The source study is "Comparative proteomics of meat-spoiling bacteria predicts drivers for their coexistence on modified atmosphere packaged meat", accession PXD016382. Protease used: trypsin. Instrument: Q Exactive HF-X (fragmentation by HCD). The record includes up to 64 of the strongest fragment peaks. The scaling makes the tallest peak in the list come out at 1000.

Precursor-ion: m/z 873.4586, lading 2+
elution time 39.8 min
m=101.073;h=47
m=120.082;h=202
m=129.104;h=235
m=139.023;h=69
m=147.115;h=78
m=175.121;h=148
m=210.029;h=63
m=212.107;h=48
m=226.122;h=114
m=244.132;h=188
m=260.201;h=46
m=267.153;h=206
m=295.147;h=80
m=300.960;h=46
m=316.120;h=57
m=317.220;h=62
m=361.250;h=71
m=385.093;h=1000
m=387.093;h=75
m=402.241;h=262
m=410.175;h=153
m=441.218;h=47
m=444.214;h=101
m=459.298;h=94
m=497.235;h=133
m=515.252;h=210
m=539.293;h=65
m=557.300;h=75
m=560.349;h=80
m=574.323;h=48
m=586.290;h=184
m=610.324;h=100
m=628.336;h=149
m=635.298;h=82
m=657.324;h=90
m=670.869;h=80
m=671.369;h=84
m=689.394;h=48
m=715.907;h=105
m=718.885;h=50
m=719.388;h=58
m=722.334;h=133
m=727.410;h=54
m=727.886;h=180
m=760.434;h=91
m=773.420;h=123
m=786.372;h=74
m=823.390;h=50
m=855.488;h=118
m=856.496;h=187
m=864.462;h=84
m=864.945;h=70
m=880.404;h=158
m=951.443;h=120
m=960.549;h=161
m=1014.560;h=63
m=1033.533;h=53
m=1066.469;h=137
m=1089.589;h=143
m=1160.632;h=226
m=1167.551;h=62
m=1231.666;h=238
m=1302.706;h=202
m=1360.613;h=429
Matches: {"AEDKAAAESLAEAQTLK": 0.99}
Calculated monoisotopic mass: 1744.8843 Da
Explained intensity: 37%
Backbone bonds with an ion: 13 of 16
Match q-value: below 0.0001
Measured neutral mass: 1744.903 Da
Order taken from the database: A1-E2, S9-L10, A13-Q14
Interpreted peaks:
Imm-Q	101.073
y1-H2O	129.104
y1	147.115
y2	260.201
b3	316.120
y3	361.250
b4	444.214
b5-H2O	497.235
b5	515.252
y5	560.349
b6	586.290
b7	657.324
y6	689.394
y14(2+)	715.907
y7	760.434
y15(2+)	773.420
b8	786.372
y8-NH3	856.496
prec-H2O(2+)	864.462
prec-NH3(2+)	864.945
y9	960.549
y10	1089.589
y11	1160.632
y12	1231.666
y13	1302.706